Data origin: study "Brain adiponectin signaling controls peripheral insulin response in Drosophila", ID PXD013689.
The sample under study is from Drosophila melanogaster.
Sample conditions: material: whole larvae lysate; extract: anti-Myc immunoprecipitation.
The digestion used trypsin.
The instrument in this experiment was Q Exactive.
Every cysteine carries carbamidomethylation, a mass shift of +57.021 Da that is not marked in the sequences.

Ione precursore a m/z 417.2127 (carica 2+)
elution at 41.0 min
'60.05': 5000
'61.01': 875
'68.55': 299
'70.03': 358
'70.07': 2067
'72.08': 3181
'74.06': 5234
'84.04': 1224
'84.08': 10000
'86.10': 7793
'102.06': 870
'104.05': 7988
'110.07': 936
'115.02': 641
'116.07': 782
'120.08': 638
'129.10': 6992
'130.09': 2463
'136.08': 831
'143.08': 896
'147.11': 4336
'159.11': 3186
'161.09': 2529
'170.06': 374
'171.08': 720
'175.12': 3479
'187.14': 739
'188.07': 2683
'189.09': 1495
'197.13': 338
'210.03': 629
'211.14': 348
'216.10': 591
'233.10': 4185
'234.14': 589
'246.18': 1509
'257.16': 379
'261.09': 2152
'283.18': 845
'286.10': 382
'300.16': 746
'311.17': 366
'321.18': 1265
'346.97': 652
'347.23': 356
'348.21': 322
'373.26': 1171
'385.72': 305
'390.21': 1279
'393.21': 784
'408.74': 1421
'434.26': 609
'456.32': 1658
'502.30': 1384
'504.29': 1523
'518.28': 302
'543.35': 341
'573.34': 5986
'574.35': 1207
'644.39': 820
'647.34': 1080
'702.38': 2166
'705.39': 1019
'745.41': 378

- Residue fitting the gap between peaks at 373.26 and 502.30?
  The difference is 129.04, which corresponds to glutamate (E), residue mass 129.04.

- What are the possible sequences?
  MEAEVVR
Confidence in the match: very strong

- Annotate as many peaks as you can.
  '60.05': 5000 ?
'61.01': 875 ?
'68.55': 299 ?
'70.03': 358 ?
'70.07': 2067 ?
'72.08': 3181 imm V
'74.06': 5234 ?
'84.04': 1224 imm E-H2O
'84.08': 10000 ?
'86.10': 7793 ?
'102.06': 870 imm E
'104.05': 7988 imm M
'110.07': 936 ?
'115.02': 641 ?
'116.07': 782 ?
'120.08': 638 ?
'129.10': 6992 ?
'130.09': 2463 ?
'136.08': 831 ?
'143.08': 896 ?
'147.11': 4336 ?
'159.11': 3186 ?
'161.09': 2529 ?
'170.06': 374 ?
'171.08': 720 ?
'175.12': 3479 y1
'187.14': 739 ?
'188.07': 2683 ?
'189.09': 1495 ?
'197.13': 338 ?
'210.03': 629 ?
'211.14': 348 ?
'216.10': 591 ?
'233.10': 4185 a2
'234.14': 589 ?
'246.18': 1509 ?
'257.16': 379 y2-NH3
'261.09': 2152 b2
'283.18': 845 ?
'286.10': 382 ?
'300.16': 746 AEV internal
'311.17': 366 ?
'321.18': 1265 ?
'346.97': 652 ?
'347.23': 356 ?
'348.21': 322 ?
'373.26': 1171 y3
'385.72': 305 ?
'390.21': 1279 ?
'393.21': 784 ?
'408.74': 1421 ?
'434.26': 609 ?
'456.32': 1658 ?
'502.30': 1384 y4
'504.29': 1523 ?
'518.28': 302 ?
'543.35': 341 ?
'573.34': 5986 y5
'574.35': 1207 ?
'644.39': 820 ?
'647.34': 1080 ?
'702.38': 2166 y6
'705.39': 1019 ?
'745.41': 378 ?

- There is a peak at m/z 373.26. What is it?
  The ion at m/z 373.26 is y3, corresponding to the last 3 residues (VVR), charge 1+.

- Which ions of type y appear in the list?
  y1, y3, y4, y5 and y6.